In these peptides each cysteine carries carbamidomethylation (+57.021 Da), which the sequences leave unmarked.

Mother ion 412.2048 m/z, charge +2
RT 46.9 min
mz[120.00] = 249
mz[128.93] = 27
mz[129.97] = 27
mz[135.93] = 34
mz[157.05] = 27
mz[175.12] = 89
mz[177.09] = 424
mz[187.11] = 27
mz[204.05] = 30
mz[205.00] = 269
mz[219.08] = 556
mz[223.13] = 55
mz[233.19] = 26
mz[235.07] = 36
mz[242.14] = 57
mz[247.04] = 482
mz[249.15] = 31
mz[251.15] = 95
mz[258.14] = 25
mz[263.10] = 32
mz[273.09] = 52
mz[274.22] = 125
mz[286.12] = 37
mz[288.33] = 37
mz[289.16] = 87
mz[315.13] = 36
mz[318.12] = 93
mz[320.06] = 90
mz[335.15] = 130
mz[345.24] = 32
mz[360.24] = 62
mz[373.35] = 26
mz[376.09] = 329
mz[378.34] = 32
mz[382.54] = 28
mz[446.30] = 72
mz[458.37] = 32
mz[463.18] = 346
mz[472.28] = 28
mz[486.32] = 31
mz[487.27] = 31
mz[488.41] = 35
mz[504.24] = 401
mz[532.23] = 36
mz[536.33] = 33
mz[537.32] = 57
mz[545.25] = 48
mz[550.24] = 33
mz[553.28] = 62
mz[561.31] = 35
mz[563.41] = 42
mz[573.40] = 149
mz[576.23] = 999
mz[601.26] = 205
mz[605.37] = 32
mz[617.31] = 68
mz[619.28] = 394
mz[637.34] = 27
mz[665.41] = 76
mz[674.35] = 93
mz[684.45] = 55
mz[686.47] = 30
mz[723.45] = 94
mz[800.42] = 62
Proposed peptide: GFDTEVR
Confidence in the match: 95%
Modified residues: none | Molecular formula: C35H54N10O13 | Monoisotopic mass: 822.3872 Da | Explained intensity: 32% | Cleavages seen: 4 of 6 | Measured neutral mass: 822.395 Da
Ions assigned: 120.00 -> immonium F | 157.05 -> y1-H2O | 175.12 -> y1 | 177.09 -> a2 | 187.11 -> b2-H2O | 205.00 -> b2 | 274.22 -> y2 | 320.06 -> b3 | 486.32 -> y4-H2O | 504.24 -> y4 | 532.23 -> b5-H2O | 550.24 -> b5 | 601.26 -> y5-H2O | 619.28 -> y5

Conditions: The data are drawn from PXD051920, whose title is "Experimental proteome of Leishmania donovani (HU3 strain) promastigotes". Organism: Leishmania donovani. Deep proteome profiling of Leishmania donovani HU3 promastigotes used for proteogenomic re-annotation of the genome, including new protein-coding genes, N-terminal extensions and post-translational modifications. A single cultured sample was digested by different procedures (S-Trap or in-gel, trypsin or chymotrypsin) and analysed by LC-MS/MS; there are no experimental groups. Mid-log promastigotes lysed in SDS/urea buffer; S-Trap trypsin digestion or short-run SDS-PAGE in-gel digestion with trypsin or chymotrypsin; C18 desalting; nanoLC (180 min gradient, C18) on LTQ-Orbitrap Velos Pro, top-20 DDA with dynamic exclusion. The sample: strain: HU3; material: promastigote cells; time: mid-logarithmic growth phase; medium: RPMI with 10% fetal bovine serum and hemin. The proteins underwent trypsin digestion. Note that the instrument was LTQ Orbitrap Velos. Fragment m/z values are accurate only to about 0.5.